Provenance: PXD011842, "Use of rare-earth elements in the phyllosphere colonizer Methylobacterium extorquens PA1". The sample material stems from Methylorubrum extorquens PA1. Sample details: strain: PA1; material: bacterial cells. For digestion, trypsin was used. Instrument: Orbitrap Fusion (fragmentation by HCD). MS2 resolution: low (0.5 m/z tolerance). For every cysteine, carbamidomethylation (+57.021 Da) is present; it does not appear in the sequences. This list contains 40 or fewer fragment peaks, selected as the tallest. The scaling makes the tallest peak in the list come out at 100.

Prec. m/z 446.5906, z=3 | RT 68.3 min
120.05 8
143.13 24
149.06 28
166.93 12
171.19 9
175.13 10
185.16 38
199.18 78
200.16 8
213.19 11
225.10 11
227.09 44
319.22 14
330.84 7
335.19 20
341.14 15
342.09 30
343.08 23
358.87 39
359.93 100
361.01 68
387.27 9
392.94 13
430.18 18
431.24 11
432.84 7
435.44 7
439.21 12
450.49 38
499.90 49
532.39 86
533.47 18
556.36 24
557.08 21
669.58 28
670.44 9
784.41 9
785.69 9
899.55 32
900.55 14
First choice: LLIVDDHPLFR (99%)
Modified residues: none | Formula: C63H100N16O16 | Calculated monoisotopic mass: 1336.7503 Da | Precursor error: -0.3 ppm | Share of listed intensity explained: 48% | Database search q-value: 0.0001 | Precursor neutral mass: 1336.750 Da
Explained peaks:
120.05  imm F
175.13  y1+
199.18  a2+
227.09  b2+
335.19  y5++ or b6++
392.94  y6++
435.44  y3+
439.21  b4+
450.49  y7++
499.90  y8++
532.39  y4+
533.47  y4+ isotope
556.36  y9++
669.58  y5+ or b6+
784.41  y6+
899.55  y7+
900.55  y7+ isotope